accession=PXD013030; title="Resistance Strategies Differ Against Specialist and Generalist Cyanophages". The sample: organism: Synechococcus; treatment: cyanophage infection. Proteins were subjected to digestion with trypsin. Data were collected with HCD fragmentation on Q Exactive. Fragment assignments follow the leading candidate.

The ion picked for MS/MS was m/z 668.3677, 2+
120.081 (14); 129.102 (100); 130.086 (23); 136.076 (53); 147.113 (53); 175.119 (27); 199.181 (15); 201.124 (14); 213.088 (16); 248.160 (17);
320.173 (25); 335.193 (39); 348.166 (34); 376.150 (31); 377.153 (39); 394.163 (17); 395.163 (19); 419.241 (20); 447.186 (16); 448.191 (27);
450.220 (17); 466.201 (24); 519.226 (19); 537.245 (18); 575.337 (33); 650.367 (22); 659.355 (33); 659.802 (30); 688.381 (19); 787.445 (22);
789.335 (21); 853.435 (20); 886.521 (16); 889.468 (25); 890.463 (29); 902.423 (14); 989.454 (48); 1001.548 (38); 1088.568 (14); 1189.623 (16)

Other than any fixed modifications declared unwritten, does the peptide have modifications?
No modification to report.

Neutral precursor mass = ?
1334.721 Da, calculated as (m/z − 1.00728) × 2.

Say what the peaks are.
129.102 is y1-H2O, 147.113 is y1, 335.193 is y3, 1001.548 is b9, 659.355 is prec-H2O++, 575.337 is y10++, 130.086 is y1-NH3, 787.445 is b7, 688.381 is b6, 248.160 is y2, 450.220 is y4, 886.521 is b8, 1189.623 is b11, 120.081 is immonium F, 1088.568 is b10

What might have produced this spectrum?
ADRFVVVVDSTK (confident, 99%)